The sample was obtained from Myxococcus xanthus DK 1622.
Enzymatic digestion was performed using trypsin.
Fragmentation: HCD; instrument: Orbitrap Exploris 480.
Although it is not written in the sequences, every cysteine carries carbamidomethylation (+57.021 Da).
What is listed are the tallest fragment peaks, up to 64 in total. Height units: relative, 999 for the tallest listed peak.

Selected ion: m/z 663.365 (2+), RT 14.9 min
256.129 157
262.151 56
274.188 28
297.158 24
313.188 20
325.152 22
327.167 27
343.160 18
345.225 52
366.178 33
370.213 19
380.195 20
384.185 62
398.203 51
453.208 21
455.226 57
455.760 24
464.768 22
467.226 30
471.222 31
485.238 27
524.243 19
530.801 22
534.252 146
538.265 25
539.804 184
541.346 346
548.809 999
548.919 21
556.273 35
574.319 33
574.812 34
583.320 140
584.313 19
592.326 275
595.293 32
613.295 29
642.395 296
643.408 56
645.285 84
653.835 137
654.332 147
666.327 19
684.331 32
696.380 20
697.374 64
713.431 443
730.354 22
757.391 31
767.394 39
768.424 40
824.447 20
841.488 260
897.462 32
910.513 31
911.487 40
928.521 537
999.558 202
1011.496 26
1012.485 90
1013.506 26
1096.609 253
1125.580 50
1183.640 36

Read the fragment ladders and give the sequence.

In neutral form, the 2+ precursor at m/z 663.365 has a mass of 1324.715 Da.

Take water plus a proton (19.018) as the start and read the y series from the C-terminus:
y2 274.188: +255.170 = a gap consistent with R + V
y3 345.225: +71.037 = A
y5 541.346: +196.121 = a gap consistent with P + V
y6 642.395: +101.049 = T
y7 713.431: +71.036 = A
y8 841.488: +128.057 = Q
y9 928.521: +87.033 = S
y10 999.558: +71.037 = A
y11 1096.609: +97.051 = P
y12 1183.640: +87.031 = S
Mass difference, last y ion to MH+: 142.08 = perhaps A + A

Series: b; read from: N-terminus; start: a proton (1.007):
b? 327.167: +326.160 = an unassigned stretch
b? 398.203: +71.036 = A
b? 485.238: +87.035 = S
b? 613.295: +128.057 = Q
b? 684.331: +71.036 = A

What the steps support is <142.08>SPASQAT<196.121>A<255.170>; they leave the rest open.

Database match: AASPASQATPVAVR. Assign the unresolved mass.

The gap of 142.08 is AA, calculated 142.074.
The gap of 196.121 is PV, calculated 196.121.
The gap of 255.170 is VR, calculated 255.170.
Whole peptide: calculated 1324.710 Da, measured 1324.715.

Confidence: firm, 99%
Fragment matches: 274.188 y2, 345.225 y3, 541.346 y5, 642.395 y6, 713.431 y7, 841.488 y8, 928.521 y9, 464.768 y9(2+), 999.558 y10, 1096.609 y11, 548.809 y11(2+), 1183.640 y12, 592.326 y12(2+), 327.167 b4, 398.203 b5, 485.238 b6, 613.295 b7, 684.331 b8, 910.513 y9-H2O, 911.487 y9-NH3, 455.760 y9-H2O(2+), 539.804 y11-H2O(2+), 583.320 y12-H2O(2+), 380.195 b5-H2O, 467.226 b6-H2O, 666.327 b8-H2O, 256.129 ASP internal, 343.160 SPAS internal, 384.185 PASQ internal, 455.226 PASQA internal, 556.273 PASQAT internal